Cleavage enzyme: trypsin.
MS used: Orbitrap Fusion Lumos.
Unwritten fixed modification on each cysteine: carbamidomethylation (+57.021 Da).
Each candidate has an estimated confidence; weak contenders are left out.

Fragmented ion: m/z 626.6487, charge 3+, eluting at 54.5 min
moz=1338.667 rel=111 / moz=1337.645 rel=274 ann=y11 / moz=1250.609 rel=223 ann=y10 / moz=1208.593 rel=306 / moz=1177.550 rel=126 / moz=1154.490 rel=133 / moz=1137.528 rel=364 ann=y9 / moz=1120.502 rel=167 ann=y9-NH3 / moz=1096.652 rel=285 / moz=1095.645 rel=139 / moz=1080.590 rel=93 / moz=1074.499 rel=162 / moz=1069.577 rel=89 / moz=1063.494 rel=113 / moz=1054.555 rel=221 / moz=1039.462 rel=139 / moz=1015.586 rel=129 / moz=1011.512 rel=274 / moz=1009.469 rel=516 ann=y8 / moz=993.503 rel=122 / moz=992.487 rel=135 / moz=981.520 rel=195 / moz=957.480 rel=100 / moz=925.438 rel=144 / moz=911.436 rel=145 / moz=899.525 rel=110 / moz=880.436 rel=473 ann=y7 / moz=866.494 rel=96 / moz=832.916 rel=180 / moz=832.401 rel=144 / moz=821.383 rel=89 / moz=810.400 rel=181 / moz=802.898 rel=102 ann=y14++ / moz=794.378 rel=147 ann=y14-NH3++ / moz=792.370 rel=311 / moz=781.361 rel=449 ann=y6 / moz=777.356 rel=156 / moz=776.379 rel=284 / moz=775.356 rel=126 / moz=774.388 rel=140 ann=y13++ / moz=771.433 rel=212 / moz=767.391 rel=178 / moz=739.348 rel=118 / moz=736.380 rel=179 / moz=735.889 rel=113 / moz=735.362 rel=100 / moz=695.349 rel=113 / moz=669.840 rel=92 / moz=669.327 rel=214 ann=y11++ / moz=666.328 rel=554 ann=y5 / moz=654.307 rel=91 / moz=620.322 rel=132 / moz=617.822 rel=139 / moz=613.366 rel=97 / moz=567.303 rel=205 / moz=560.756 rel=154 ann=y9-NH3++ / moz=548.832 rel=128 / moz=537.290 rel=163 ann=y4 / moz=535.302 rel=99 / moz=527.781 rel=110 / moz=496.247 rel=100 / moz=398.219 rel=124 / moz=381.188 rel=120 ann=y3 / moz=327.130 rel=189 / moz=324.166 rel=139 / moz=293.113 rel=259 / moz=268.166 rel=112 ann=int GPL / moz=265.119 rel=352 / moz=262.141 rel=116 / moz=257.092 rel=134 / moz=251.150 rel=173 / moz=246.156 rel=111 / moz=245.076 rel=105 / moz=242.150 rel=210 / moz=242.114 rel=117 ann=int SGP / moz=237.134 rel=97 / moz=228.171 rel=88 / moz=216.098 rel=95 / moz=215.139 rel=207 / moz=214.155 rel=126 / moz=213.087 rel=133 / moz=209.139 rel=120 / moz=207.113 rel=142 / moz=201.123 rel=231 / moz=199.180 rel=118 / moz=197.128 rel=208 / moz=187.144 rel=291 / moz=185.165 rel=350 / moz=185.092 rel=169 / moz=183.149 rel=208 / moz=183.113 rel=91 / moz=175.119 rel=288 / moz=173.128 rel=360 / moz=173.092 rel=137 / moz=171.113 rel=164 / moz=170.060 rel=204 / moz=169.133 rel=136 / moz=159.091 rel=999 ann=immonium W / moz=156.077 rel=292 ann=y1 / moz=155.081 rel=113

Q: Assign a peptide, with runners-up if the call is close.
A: WSGPLSLQEVDERPQH (confidence 0.90)

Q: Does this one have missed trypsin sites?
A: None.

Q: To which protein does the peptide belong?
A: Phosphatidylethanolamine-binding protein 1 (PEBP1, A0A6J2BRS3), residues 8 to 23.